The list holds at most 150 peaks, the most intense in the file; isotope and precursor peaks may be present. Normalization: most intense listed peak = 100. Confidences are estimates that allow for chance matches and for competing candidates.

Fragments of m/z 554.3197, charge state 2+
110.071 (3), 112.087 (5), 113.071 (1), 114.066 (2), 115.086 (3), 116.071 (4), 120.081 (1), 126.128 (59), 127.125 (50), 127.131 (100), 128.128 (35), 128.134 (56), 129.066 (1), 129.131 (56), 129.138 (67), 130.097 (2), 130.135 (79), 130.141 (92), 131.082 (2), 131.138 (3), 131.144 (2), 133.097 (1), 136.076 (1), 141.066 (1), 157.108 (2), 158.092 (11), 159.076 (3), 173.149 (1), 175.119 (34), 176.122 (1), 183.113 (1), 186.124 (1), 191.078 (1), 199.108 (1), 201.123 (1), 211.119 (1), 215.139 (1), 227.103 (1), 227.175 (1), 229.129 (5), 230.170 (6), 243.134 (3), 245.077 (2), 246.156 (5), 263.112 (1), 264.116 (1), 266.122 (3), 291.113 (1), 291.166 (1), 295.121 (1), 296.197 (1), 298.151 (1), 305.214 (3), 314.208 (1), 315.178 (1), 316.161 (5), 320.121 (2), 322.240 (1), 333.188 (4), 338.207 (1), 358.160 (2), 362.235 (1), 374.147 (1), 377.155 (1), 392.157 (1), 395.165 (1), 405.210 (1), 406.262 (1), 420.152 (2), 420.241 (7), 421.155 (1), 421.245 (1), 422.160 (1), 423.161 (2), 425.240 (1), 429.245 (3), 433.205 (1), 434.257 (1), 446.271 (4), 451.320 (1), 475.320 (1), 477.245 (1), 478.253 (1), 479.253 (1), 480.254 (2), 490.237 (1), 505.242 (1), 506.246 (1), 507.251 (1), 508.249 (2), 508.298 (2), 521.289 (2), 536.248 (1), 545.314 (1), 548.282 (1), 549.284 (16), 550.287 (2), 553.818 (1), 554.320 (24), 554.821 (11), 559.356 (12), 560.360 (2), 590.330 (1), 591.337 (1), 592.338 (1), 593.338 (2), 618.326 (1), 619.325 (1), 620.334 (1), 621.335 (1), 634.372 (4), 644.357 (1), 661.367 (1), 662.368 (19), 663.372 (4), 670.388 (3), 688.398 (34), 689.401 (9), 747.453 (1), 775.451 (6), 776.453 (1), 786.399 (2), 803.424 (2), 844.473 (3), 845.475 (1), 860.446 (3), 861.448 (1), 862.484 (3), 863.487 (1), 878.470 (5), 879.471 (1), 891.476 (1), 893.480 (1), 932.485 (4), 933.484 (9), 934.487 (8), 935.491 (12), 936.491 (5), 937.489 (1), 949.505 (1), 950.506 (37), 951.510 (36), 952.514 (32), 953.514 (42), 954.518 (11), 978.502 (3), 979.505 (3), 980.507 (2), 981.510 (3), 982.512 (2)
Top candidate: [TMTpro]-DELLSAR
Match probability: 0.99
Mods: a TMTpro tag on the N-terminus
Calculated monoisotopic mass: 1106.6256 Da
Share of listed intensity explained: 74%
From protein: Sarcolemmal membrane-associated protein (SLMAP, Q14BN4)
Location: 575-581
Precursor neutral mass: 1106.625 Da
Order not shown by the fragments: none
Peak labels: 112.087 = imm. R-NH3, 126.128 = tag reporter, 127.125 = tag reporter, 127.131 = tag reporter, 128.128 = tag reporter, 128.134 = tag reporter, 129.131 = tag reporter, 129.138 = tag reporter, 130.135 = tag reporter, 130.141 = tag reporter, 131.082 = int(SA-CO), 131.138 = tag reporter, 131.144 = tag reporter, 141.066 = int(SA-H2O), 157.108 = y(1)-H2O, 158.092 = y(1)-NH3, 159.076 = int(SA), 175.119 = y(1), 176.122 = y(1) M+1, 183.113 = int(LS-H2O), 201.123 = int(LS), 215.139 = int(EL-CO), 227.175 = int(LL), 229.129 = y(2)-NH3, 243.134 = int(EL), 246.156 = y(2), 296.197 = int(LLS-H2O), 305.214 = tag ion, 314.208 = int(LLS), 315.178 = y(3)-H2O, 316.161 = y(3)-NH3, 333.188 = y(3), 420.241 = b(1), 421.245 = b(1) M+1, 429.245 = y(4)-NH3, 446.271 = y(4), 521.289 = a(2), 545.314 = precursor-H2O²⁺, 549.284 = b(2), 550.287 = b(2) M+1, 554.320 = precursor²⁺, 554.821 = precursor²⁺ M+1, 559.356 = y(5), 560.360 = y(5) M+1, 634.372 = a(3), 644.357 = b(3)-H2O, 662.368 = b(3), 663.372 = b(3) M+1, 670.388 = y(6)-H2O, 688.398 = y(6), 689.401 = y(6) M+1, 747.453 = a(4), 775.451 = b(4), 776.453 = b(4) M+1, 844.473 = b(5)-H2O, 845.475 = b(5)-H2O M+1, 862.484 = b(5), 863.487 = b(5) M+1

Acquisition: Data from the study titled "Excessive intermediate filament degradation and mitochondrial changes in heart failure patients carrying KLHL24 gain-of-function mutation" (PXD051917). Species sampled: Homo sapiens. The proteins had been digested by trypsin. Spectra were acquired by HCD fragmentation; the instrument was Orbitrap Exploris 480.